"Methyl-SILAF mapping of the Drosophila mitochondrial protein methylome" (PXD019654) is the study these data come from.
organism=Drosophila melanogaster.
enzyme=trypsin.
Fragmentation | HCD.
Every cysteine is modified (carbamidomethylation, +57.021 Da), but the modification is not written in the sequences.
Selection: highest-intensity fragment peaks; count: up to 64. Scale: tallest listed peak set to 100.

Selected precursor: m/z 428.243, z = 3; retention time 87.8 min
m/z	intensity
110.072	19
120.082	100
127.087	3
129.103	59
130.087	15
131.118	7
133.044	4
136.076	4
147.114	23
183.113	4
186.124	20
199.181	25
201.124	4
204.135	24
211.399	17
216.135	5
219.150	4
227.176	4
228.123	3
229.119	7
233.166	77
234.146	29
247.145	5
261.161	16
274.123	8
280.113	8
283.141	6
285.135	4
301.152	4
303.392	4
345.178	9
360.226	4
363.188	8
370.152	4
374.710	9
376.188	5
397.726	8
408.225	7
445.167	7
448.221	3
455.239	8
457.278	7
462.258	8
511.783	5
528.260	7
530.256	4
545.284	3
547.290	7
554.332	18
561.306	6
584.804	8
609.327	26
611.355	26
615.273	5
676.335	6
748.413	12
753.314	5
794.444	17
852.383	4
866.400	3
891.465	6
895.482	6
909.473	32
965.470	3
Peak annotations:
F immonium: 120.082
y1-H2O: 129.103
y1-NH3: 130.087
y1: 147.114
internal GK: 186.124
internal ID-CO: 201.124
y2-H2O: 216.135
internal FV-CO: 219.150
internal ID: 229.119
a2: 233.166
y2: 234.146
internal FV: 247.145
b2: 261.161
internal DGK: 301.152
y3-H2O: 345.178
y3: 363.188
internal FID: 376.188
y7(2+): 397.726
internal DGKF: 448.221
y8(2+): 455.239
y4: 462.258
y9(2+): 511.783
y5: 609.327
y7: 794.444
y8-H2O: 891.465
y8: 909.473
Best candidate: LFIDGKFVESK
Certainty: 99%
Cleavages seen: 8 of 10
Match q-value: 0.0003
Order taken from the database: L1-F2, G5-K6
Probably mixed in: ILCFHGPPGVGK (3+, m/z 427.90): y2 204.135, b2 227.176, y4 360.226, y5 457.278, y6 554.332, y7 611.355, y8 748.413, y9 895.482